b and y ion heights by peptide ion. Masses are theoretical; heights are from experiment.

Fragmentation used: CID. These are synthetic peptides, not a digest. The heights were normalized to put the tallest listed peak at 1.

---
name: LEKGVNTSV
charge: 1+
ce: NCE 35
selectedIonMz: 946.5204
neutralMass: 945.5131
m_z: [306.166, 371.229, 420.209, 428.250, 519.277, 527.319, 576.299, 641.362, 704.394, 742.409, 829.441, 833.436]
relInt: [0.001, 0.036, 0.018, 0.089, 0.013, 0.517, 0.054, 0.285, 1.000, 0.440, 0.423, 0.062]
assignment: ["y3+", "b3+", "y4+", "b4+", "y5+", "b5+", "y6+", "b6+", "y7+", "b7+", "b8+", "y8+"]

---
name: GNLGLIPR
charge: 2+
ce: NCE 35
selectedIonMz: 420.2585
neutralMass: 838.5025
m_z: [172.072, 175.119, 249.674, 272.172, 278.184, 285.156, 334.726, 342.177, 385.256, 391.748, 455.261, 498.340, 555.361, 568.345, 665.398, 668.445, 782.488]
relInt: [0.239, 0.070, 0.010, 0.662, 0.017, 0.415, 0.208, 0.127, 0.873, 0.157, 0.427, 0.217, 1.000, 0.352, 0.025, 0.199, 0.002]
assignment: ["b2+", "y1+", "y4++", "y2+", "y5++", "b3+", "y6++", "b4+", "y3+", "y7++", "b5+", "y4+", "y5+", "b6+", "b7+", "y6+", "y7+"]

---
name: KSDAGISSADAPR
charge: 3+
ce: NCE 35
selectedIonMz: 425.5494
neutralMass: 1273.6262
m_z: [136.589, 166.084, 175.119, 201.603, 216.134, 229.622, 230.114, 265.140, 272.172, 286.656, 308.656, 330.172, 331.161, 343.209, 352.172, 373.688, 402.198, 409.206, 437.225, 458.236, 459.220, 466.720, 502.238, 529.273, 530.257, 550.765, 572.304, 616.305, 659.336, 703.337, 746.368, 817.405, 873.442, 932.432, 944.480, 1003.469]
relInt: [0.007, 0.003, 0.024, 0.016, 0.008, 0.023, 0.007, 0.091, 0.104, 0.030, 0.137, 0.151, 0.015, 0.203, 0.347, 0.071, 0.044, 0.606, 0.010, 1.000, 0.264, 0.211, 0.122, 0.230, 0.068, 0.039, 0.291, 0.109, 0.105, 0.059, 0.076, 0.010, 0.001, 0.001, 0.001, 0.001]
assignment: ["y2++", "b3++", "y1+", "b4++", "b2+", "y4++", "b5++", "y5++", "y2+", "b6++", "y6++", "b7++", "b3+", "y3+", "y7++", "b8++", "b4+", "b9++", "y9++", "y4+", "b5+", "b10++", "b11++", "y5+", "y11++", "b12++", "b6+", "y6+", "b7+", "y7+", "b8+", "b9+", "y9+", "b10+", "y10+", "b11+"]

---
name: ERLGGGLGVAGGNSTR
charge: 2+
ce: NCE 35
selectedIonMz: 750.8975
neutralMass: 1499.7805
m_z: [276.167, 286.151, 363.199, 381.199, 399.235, 420.240, 456.257, 466.251, 477.242, 484.270, 513.278, 523.273, 534.263, 551.784, 569.802, 570.299, 591.284, 608.326, 613.318, 662.322, 683.383, 686.376, 740.405, 761.390, 818.411, 839.473, 910.510, 931.496, 967.532, 988.517, 1024.553, 1045.538, 1102.560, 1138.596, 1215.644, 1225.628, 1326.676, 1371.745]
relInt: [0.034, 0.036, 0.022, 0.037, 0.020, 0.008, 0.022, 0.009, 0.021, 0.024, 0.039, 0.031, 0.049, 0.011, 0.040, 0.026, 0.066, 0.059, 0.062, 0.138, 0.055, 1.000, 0.021, 0.039, 0.126, 0.059, 0.051, 0.052, 0.037, 0.059, 0.054, 0.054, 0.053, 0.034, 0.136, 0.044, 0.072, 0.013]
assignment: ["y2+", "b2+", "y3+", "y8++", "b3+", "b9++", "b4+", "y10++", "y4+", "b11++", "b5+", "y12++", "y5+", "y13++", "b13++", "b6+", "y6+", "y14++", "b14++", "y7+", "b7+", "y15++", "b8+", "y8+", "y9+", "b9+", "b10+", "y10+", "b11+", "y11+", "b12+", "y12+", "y13+", "b13+", "y14+", "b14+", "b15+", "y15+"]

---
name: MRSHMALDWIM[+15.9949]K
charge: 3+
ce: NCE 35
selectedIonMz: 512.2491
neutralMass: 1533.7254
m_z: [147.113, 188.094, 204.120, 256.624, 288.149, 294.148, 297.159, 322.144, 354.673, 357.662, 375.181, 407.232, 411.215, 414.204, 446.733, 471.718, 512.240, 512.254, 564.758, 593.312, 621.300, 624.299, 643.280, 694.817, 702.350, 708.339, 714.317, 821.423, 827.401, 892.460, 942.428, 1023.500, 1128.508, 1241.592]
relInt: [0.006, 0.003, 0.004, 0.098, 0.071, 0.106, 0.003, 0.426, 0.004, 1.000, 0.039, 0.094, 0.055, 0.411, 0.019, 0.562, 0.002, 0.002, 0.201, 0.326, 0.179, 0.039, 0.100, 0.224, 0.024, 0.498, 0.111, 0.587, 0.033, 0.331, 0.041, 0.031, 0.012, 0.002]
assignment: ["y1+", "b3++", "y3++", "b4++", "b2+", "y2+", "y4++", "b5++", "y5++", "b6++", "b3+", "y3+", "y6++", "b7++", "y7++", "b8++", "b4+", "y8++", "b9++", "y4+", "b10++", "y10++", "b5+", "b11++", "y11++", "y5+", "b6+", "y6+", "b7+", "y7+", "b8+", "y8+", "b9+", "b10+"]

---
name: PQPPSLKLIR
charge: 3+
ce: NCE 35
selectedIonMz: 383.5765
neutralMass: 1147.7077
m_z: [175.119, 201.147, 226.119, 265.195, 288.203, 321.737, 323.171, 365.253, 374.721, 401.287, 413.779, 420.224, 431.263, 462.305, 487.805, 507.256, 526.335, 529.382, 620.340, 642.466, 729.498, 748.435, 826.551, 861.519]
relInt: [0.006, 0.003, 0.134, 0.008, 0.012, 0.004, 0.002, 0.016, 0.006, 0.043, 0.030, 0.001, 0.002, 1.000, 0.001, 0.006, 0.004, 0.013, 0.011, 0.002, 0.004, 0.001, 0.006, 0.001]
assignment: ["y1+", "y3++", "b2+", "y4++", "y2+", "y5++", "b3+", "y6++", "b7++", "y3+", "y7++", "b4+", "b8++", "y8++", "b9++", "b5+", "y9++", "y4+", "b6+", "y5+", "y6+", "b7+", "y7+", "b8+"]

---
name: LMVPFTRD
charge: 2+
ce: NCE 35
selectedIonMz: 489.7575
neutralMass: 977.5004
m_z: [245.132, 269.635, 290.146, 318.161, 344.200, 367.695, 391.194, 423.239, 433.215, 441.253, 538.262, 588.321, 635.315, 689.369, 734.383, 845.470, 865.424]
relInt: [0.435, 0.001, 0.005, 0.038, 0.357, 0.228, 0.007, 0.055, 0.007, 0.007, 0.010, 0.004, 1.000, 0.005, 0.284, 0.002, 0.008]
assignment: ["b2+", "y4++", "y2+", "y5++", "b3+", "y6++", "y3+", "b7++", "y7++", "b4+", "y4+", "b5+", "y5+", "b6+", "y6+", "b7+", "y7+"]

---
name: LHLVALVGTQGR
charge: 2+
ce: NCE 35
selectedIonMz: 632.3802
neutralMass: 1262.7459
m_z: [232.140, 251.150, 324.216, 360.199, 364.234, 401.233, 402.261, 461.247, 463.303, 507.309, 516.814, 518.268, 534.340, 545.324, 575.838, 617.337, 647.424, 730.421, 746.492, 801.458, 803.514, 900.526, 904.561, 1013.610, 1032.620, 1089.641, 1150.669]
relInt: [0.072, 0.482, 0.011, 0.071, 0.522, 0.013, 0.046, 0.221, 0.272, 0.012, 0.037, 1.000, 0.280, 0.021, 0.206, 0.444, 0.324, 0.293, 0.743, 0.681, 0.223, 0.625, 0.083, 0.888, 0.076, 0.039, 0.005]
assignment: ["y2+", "b2+", "b6++", "y3+", "b3+", "y8++", "b8++", "y4+", "b4+", "y10++", "b10++", "y5+", "b5+", "b11++", "y11++", "y6+", "b6+", "y7+", "b7+", "y8+", "b8+", "y9+", "b9+", "y10+", "b10+", "b11+", "y11+"]